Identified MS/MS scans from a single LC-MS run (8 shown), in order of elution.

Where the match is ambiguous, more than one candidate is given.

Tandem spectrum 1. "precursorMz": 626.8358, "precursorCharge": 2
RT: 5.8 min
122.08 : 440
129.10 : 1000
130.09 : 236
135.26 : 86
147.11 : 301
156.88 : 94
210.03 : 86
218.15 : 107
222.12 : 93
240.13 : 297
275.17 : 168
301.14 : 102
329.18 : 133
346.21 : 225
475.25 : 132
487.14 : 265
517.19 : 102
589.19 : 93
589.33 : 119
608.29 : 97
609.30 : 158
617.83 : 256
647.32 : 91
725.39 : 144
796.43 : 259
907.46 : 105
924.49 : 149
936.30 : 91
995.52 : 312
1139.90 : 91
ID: EKAQAHIEAGAK (99%)
Mods: none | Precursor mass error: -0.1 ppm
Peaks accounted for: y1 at 147.11; y2 at 218.15; y3 at 275.17; y4 at 346.21; y5 at 475.25; y7 at 725.39; y8 at 796.43; y9 at 924.49; y10 at 995.52; b3 at 329.18; b8 at 907.46; y1-H2O at 129.10; y1-NH3 at 130.09; b2-H2O at 240.13; b6-H2O at 647.32; parent-H2O²⁺ at 617.83

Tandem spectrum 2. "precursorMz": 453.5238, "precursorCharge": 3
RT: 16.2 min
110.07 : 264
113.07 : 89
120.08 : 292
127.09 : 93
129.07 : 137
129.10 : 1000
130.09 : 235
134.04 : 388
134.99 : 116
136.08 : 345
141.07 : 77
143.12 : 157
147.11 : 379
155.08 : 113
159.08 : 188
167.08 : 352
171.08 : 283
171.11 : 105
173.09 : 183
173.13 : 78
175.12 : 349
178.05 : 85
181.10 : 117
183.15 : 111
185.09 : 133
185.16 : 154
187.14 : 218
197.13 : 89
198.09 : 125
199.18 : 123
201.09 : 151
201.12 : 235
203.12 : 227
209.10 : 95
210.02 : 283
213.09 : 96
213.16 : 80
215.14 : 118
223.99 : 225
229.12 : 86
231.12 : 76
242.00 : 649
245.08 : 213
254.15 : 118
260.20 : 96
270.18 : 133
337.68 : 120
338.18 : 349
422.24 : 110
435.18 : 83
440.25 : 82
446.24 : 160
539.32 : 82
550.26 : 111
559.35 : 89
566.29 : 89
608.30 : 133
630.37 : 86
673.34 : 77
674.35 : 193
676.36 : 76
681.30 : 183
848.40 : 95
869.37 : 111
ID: EMTGAGMMDC[+57.0215]KK (90%)
Mods: carbamidomethylation on C10 | Precursor mass error: -0.2 ppm
Peaks accounted for: y1 at 147.11; y4 at 550.26; y5 at 681.30; y7 at 869.37; y7²⁺ at 435.18; y1-H2O at 129.10; y1-NH3 at 130.09

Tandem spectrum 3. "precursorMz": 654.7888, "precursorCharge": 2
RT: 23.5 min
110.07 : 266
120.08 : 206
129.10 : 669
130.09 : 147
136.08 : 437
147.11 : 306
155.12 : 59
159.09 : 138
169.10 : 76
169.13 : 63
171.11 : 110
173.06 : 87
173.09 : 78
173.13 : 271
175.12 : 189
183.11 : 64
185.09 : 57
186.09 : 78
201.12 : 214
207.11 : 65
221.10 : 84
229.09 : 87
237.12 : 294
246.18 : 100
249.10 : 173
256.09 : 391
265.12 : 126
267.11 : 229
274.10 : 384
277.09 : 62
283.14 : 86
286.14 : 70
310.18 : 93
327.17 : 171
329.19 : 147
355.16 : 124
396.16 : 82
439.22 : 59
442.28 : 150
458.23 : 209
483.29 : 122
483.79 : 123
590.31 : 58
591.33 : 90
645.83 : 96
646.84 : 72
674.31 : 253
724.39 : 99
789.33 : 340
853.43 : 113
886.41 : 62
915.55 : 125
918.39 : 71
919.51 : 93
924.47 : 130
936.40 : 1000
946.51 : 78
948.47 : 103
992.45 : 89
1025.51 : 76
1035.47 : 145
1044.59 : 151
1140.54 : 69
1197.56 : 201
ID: GDTVFDTDEGPR (99%)
Mods: none | Precursor mass error: +0.1 ppm
Peaks accounted for: y1 at 175.12; y3 at 329.19; y4 at 458.23; y6 at 674.31; y7 at 789.33; y8 at 936.40; y9 at 1035.47; b2 at 173.06; b3 at 274.10; y8-H2O at 918.39; b3-H2O at 256.09; b4-H2O at 355.16; immonium F at 120.08

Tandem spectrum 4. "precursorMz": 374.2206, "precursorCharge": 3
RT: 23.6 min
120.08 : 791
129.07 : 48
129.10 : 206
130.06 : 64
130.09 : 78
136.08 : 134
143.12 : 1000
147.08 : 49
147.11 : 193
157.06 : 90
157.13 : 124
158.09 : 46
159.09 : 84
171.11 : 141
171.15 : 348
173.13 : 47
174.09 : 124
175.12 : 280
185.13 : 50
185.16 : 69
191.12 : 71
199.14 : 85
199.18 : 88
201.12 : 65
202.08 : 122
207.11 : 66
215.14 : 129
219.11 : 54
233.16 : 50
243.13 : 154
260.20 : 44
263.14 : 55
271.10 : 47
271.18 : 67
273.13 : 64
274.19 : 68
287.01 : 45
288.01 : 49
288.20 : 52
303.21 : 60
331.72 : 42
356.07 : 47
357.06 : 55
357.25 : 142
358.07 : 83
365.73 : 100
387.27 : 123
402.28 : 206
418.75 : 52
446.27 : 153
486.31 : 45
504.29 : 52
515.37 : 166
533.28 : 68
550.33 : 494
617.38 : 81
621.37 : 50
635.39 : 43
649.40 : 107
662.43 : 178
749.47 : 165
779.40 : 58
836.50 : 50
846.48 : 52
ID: GLNSSFIVRK (99%)
Mods: none | Precursor mass error: -0.1 ppm
Peaks accounted for: y1 at 147.11; y2 at 303.21; y3 at 402.28; y4 at 515.37; y5 at 662.43; y5²⁺ at 331.72; y6 at 749.47; y7 at 836.50; y7²⁺ at 418.75; b2 at 171.11; y1-H2O at 129.10; y1-NH3 at 130.09; a2 at 143.12; immonium F at 120.08

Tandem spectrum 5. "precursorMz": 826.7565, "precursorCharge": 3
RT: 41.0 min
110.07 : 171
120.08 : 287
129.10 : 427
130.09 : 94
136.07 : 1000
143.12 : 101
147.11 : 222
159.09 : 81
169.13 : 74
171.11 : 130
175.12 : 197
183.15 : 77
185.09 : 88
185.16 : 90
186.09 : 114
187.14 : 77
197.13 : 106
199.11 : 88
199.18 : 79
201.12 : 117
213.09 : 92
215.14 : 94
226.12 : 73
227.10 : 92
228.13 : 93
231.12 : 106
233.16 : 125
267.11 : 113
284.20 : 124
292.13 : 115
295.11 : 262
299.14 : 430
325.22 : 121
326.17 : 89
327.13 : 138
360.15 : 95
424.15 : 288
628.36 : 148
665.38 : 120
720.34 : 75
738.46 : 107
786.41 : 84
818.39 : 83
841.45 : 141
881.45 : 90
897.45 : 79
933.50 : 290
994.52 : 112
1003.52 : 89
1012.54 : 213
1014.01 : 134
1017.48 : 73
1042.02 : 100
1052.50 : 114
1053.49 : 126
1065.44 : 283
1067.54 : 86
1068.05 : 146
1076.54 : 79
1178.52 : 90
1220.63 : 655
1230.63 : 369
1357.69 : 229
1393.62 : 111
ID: YYQGTPSPVKHPELTDMVIFR (99%)
Mods: none | Precursor mass error: +2.6 ppm
Peaks accounted for: y1 at 175.12; y5 at 665.38; y7 at 881.45; y8 at 994.52; y10 at 1220.63; y11 at 1357.69; y14²⁺ at 841.45; y16²⁺ at 933.50; y18²⁺ at 1012.54; y19²⁺ at 1076.54; b2 at 327.13; y18-H2O²⁺ at 1003.52; y19-H2O²⁺ at 1067.54; y19-NH3²⁺ at 1068.05; a2 at 299.14; int. PV-CO at 169.13; int. TP-CO at 171.11; int. PS at 185.09; int. QG at 186.09; int. LT-CO at 187.14; int. PV at 197.13; int. TP at 199.11; int. LT at 215.14; int. PE at 227.10; int. YQ at 292.13; int. PVK at 325.22; immonium H at 110.07; immonium F at 120.08; immonium Y at 136.07

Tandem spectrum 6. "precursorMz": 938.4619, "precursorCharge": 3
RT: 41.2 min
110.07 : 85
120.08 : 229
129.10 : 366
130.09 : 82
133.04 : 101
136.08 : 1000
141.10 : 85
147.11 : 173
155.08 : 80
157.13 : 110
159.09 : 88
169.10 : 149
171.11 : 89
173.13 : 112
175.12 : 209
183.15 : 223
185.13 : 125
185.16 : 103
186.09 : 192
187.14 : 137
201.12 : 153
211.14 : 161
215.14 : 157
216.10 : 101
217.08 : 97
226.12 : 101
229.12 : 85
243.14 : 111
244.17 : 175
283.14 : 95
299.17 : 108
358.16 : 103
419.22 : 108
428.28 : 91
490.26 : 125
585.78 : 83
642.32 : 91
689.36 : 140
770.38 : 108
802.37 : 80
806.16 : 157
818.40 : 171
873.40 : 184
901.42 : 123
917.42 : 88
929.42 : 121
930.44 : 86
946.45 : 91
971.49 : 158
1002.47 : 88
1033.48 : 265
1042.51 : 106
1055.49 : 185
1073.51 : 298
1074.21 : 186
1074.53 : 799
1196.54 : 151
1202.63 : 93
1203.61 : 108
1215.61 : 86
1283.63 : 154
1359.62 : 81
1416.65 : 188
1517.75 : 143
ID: LVEYHQMTAPLIGYYSKEAEAGNTK (90%)
Mods: none | Precursor mass error: -3.7 ppm
Peaks accounted for: y1 at 147.11; y4 at 419.22; y5 at 490.26; b5 at 642.32; b6 at 770.38; b7 at 901.42; b8 at 1002.47; b9 at 1073.51; b10²⁺ at 585.78; b11 at 1283.63; y1-H2O at 129.10; y1-NH3 at 130.09; y9-NH3 at 930.44; b9-H2O at 1055.49; a2 at 185.16; immonium H at 110.07; immonium Y at 136.08

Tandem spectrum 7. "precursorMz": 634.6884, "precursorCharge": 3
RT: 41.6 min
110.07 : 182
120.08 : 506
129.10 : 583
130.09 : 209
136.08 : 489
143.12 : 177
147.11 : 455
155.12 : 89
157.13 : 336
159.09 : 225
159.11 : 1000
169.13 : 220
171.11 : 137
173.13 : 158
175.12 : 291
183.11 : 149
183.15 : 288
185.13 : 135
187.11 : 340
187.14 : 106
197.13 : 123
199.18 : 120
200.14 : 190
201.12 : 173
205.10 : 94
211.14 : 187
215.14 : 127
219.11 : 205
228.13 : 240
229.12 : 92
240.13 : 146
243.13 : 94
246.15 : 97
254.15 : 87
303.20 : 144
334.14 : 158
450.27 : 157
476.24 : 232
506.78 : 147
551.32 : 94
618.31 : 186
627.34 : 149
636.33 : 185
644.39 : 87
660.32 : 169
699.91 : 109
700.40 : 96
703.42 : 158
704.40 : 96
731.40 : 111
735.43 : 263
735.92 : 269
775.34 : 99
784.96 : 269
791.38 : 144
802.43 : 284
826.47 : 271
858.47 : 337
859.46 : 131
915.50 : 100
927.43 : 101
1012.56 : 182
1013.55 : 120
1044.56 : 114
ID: SVM[+15.9949]VALREPSLGPVFGVK (90%)
Mods: oxidation on M3 | Precursor mass error: -0.6 ppm
Peaks accounted for: y1 at 147.11; y3 at 303.20; y4 at 450.27; y7 at 703.42; y13²⁺ at 699.91; y14²⁺ at 735.43; y15²⁺ at 784.96; y16²⁺ at 858.47; b2 at 187.11; b3 at 334.14; y1-H2O at 129.10; y1-NH3 at 130.09; y16-CH4SO²⁺ at 826.47; a2 at 159.11; int. GPV at 254.15; int. PSLGPV at 551.32; immonium F at 120.08

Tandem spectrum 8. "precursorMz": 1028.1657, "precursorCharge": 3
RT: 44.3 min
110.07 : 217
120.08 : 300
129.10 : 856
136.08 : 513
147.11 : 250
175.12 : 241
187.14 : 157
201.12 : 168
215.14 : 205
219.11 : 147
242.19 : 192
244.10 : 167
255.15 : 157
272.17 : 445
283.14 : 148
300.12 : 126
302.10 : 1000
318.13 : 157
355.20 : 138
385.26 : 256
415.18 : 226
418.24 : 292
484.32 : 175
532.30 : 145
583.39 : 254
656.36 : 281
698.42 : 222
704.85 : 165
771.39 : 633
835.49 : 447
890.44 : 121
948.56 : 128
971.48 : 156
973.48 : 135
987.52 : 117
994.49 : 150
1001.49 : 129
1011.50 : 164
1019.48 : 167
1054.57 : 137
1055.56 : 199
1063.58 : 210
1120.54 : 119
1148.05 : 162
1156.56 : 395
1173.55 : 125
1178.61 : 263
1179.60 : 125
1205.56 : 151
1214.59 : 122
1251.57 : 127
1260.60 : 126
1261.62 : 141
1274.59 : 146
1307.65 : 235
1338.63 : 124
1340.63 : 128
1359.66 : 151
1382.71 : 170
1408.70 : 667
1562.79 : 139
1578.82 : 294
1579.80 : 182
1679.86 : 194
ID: DDALKLDPYNEETGITEDDIHDVVLPR (99%)
Mods: none | Precursor mass error: -0.8 ppm
Peaks accounted for: y1 at 175.12; y2 at 272.17; y3 at 385.26; y4 at 484.32; y5 at 583.39; y6 at 698.42; y7 at 835.49; y7²⁺ at 418.24; y8 at 948.56; y9 at 1063.58; y9²⁺ at 532.30; y10 at 1178.61; y11 at 1307.65; y12 at 1408.70; y12²⁺ at 704.85; y14 at 1578.82; y15 at 1679.86; y20²⁺ at 1156.56; b3 at 302.10; b4 at 415.18; b6 at 656.36; b7 at 771.39; b11 at 1274.59; y2-NH3 at 255.15; y20-NH3²⁺ at 1148.05; y21-NH3²⁺ at 1205.56; y22-H2O²⁺ at 1261.62; y24-NH3²⁺ at 1382.71; b24-H2O²⁺ at 1340.63; int. IT-CO at 187.14; int. IT at 215.14; int. LK at 242.19; immonium H at 110.07; immonium Y at 136.08

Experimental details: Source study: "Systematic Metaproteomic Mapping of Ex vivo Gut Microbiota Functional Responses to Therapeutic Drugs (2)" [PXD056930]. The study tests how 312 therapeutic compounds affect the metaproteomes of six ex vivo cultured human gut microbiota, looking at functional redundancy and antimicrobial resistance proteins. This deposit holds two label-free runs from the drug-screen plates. Recorded for this sample: organism: human gut metagenome; material: feces (ex vivo cultured gut microbiota). enzyme=trypsin. The mass spectrometer used was Orbitrap Exploris 480, with HCD as the fragmentation method.